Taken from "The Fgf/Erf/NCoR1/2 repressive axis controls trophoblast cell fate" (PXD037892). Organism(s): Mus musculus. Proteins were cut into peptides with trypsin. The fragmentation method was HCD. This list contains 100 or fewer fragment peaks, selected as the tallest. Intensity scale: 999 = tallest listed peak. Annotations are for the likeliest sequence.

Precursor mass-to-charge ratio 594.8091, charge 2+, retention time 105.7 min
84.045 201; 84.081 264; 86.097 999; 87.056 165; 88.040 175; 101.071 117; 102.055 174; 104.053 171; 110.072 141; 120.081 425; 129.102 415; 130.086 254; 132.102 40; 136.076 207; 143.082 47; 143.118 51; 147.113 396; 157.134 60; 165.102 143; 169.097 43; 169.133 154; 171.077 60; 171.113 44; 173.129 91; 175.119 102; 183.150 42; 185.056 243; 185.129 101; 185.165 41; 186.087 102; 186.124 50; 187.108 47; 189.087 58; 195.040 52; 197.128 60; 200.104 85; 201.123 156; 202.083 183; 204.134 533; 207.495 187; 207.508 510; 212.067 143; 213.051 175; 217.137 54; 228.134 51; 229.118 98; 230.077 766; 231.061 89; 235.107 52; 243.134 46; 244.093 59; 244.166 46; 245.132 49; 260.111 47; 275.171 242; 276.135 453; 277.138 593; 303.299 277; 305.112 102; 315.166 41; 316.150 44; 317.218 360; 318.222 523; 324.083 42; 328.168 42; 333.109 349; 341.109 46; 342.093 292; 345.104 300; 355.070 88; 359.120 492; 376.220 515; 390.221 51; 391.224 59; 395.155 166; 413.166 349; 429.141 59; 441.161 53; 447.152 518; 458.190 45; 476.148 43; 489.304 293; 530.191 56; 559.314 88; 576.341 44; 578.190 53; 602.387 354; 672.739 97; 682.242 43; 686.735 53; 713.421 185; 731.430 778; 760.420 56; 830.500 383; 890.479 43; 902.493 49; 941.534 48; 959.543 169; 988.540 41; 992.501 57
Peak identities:
y1+: 147.113
y2+: 204.134
y3+: 275.171
y4+: 376.220
y5+: 489.304
y6+: 602.387
y7+: 731.430
y8+: 830.500
y9+: 959.543
b2+: 230.077
b3+: 359.120
b4+: 458.190
y1-H2O+: 129.102
y1-NH3+: 130.086
y2-H2O+: 186.124
y2-NH3+: 187.108
y7-H2O+: 713.421
y9-H2O+: 941.534
b2-H2O+: 212.067
b2-NH3+: 213.051
b3-H2O+: 341.109
b3-NH3+: 342.093
b4-NH3+: 441.161
a1+: 88.040
a2+: 202.083
int EV-CO: 201.123
int EV: 229.118
int EL: 243.134
int NE: 244.093
E-H2O immonium: 84.045
K-NH3 immonium: 84.081
L/I immonium: 86.097
N immonium: 87.056
E immonium: 102.055
Top candidate: DNEVELLTAGK (very high)
PTMs: none | Elemental formula: C50H85N13O20 | Calculated monoisotopic mass: 1187.6034 Da | Precursor mass error: +0.2 ppm | Organism: Mus musculus